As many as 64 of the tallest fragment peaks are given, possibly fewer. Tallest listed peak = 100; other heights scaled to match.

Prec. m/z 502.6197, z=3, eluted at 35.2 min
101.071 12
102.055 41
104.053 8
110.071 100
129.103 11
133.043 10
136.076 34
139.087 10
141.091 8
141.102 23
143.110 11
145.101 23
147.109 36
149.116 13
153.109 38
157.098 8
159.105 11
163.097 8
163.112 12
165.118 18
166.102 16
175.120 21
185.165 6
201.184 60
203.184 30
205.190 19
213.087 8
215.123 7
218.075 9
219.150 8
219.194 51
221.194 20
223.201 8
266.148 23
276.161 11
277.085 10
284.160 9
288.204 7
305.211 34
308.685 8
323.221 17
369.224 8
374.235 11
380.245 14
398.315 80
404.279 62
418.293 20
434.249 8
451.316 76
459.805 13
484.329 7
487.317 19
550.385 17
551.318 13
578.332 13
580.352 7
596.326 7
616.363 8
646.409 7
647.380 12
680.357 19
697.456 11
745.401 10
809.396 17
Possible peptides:
* (+304.21)-VM(+15.99)EEFVK(+304.21)	almost certain
Modifications: an iTRAQ 8-plex tag on the N-terminus, oxidation on M2 and an iTRAQ 8-plex tag on K7; Chemical formula: C54[13C]14H112N14[15N]2O19S; Measured neutral mass: 1504.837 Da
Peak identities: 102.06: imm E, 104.05: imm M, 305.21: whole tag, 404.28: b1, 451.32: y1, 487.32: b2-CH4SO, 550.39: y2, 551.32: b2, 680.36: b3, 697.46: y3, 745.40: b4-CH4SO, 809.40: b4

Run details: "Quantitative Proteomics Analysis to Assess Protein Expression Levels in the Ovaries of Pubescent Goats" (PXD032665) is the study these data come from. The biological material was derived from Capra hircus. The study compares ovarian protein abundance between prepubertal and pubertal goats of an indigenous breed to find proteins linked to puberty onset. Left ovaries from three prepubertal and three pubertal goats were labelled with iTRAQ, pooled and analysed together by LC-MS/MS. Sample conditions: strain: Anhui white goat; material: ovary; itraq mix: prepubertal and pubertal ovaries. enzyme=trypsin. Measured on Q Exactive HF.